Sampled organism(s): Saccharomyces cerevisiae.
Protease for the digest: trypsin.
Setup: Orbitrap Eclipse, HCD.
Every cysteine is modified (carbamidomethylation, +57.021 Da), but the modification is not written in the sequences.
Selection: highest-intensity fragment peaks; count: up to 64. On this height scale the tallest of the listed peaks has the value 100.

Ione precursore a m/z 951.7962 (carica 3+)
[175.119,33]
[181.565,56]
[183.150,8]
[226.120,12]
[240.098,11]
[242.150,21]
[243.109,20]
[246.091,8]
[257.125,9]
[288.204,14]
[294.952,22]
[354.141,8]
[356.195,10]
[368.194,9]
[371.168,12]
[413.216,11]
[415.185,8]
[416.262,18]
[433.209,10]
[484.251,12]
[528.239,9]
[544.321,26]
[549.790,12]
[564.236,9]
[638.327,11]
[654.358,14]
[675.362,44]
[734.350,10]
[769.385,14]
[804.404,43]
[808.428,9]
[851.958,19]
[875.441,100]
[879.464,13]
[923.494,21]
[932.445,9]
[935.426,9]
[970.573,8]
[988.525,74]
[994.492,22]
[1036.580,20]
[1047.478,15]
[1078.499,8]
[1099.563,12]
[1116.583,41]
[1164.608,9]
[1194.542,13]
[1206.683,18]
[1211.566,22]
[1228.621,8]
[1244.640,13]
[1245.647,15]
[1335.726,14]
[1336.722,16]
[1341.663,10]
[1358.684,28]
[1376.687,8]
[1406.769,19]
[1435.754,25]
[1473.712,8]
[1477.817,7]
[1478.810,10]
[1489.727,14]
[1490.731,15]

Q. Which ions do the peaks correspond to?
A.
ion	m/z
y1 +R	175.12
y2 +I	288.20
y3 +Q	416.26
y4 +Q	544.32
y5 +M	675.36
y6 +E	804.40
y7 +A	875.44
y8 +L	988.53
y9 +Q	1116.58
y10 +Q	1244.64
y11 +N	1358.68
y12 +M	1489.73
b2 +LQ	242.15
b3 +N	356.20
b4 +Q	484.25
b5 +K(ac)	654.36
b6 +D	769.39
b7 +Y	932.45
b8 +D	1047.48
b9 +F	1194.54
y9-NH3	1099.56
y9-H2O^2	549.79
y11-NH3	1341.66
int. QN	243.11
int. MN	246.09
int. QQ	257.13
int. QNQ	371.17
int. NQK(ac)	413.22
int. DFK(ac)	433.21
int. NQK(ac)D	528.24
y10 M+1	1245.65
y12 M+1	1490.73

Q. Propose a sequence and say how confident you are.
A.
  LQNQK(ac)DYDFK(ac)MNQQLAEMQQIR, probability 0.90